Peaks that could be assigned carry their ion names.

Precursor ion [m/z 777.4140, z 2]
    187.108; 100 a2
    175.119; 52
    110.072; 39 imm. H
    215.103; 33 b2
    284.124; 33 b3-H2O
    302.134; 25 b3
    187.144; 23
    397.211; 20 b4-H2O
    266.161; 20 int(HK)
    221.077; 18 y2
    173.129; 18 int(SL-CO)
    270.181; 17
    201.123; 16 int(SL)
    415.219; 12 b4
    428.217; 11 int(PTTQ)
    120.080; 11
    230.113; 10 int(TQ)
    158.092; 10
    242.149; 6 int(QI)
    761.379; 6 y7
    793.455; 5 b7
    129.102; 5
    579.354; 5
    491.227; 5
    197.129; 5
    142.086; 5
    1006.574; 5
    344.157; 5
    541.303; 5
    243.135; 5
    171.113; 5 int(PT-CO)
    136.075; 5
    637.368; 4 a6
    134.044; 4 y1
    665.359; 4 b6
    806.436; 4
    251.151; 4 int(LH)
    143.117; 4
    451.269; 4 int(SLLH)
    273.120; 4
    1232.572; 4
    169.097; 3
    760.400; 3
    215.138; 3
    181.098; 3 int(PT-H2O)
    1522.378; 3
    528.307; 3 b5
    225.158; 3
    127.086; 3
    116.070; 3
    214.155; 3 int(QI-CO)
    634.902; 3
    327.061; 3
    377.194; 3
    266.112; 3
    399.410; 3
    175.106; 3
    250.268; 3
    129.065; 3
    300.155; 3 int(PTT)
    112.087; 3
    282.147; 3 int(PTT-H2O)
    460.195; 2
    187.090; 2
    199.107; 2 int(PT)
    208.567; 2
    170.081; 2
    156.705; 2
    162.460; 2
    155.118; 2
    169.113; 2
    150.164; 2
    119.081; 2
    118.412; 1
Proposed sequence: DVSLLHKPTTQISD
Confidence: very high, 99%
Order not fixed by the main ion series: D1-V2, P8-I12

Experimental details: Protease: trypsin. Fragmentation by HCD.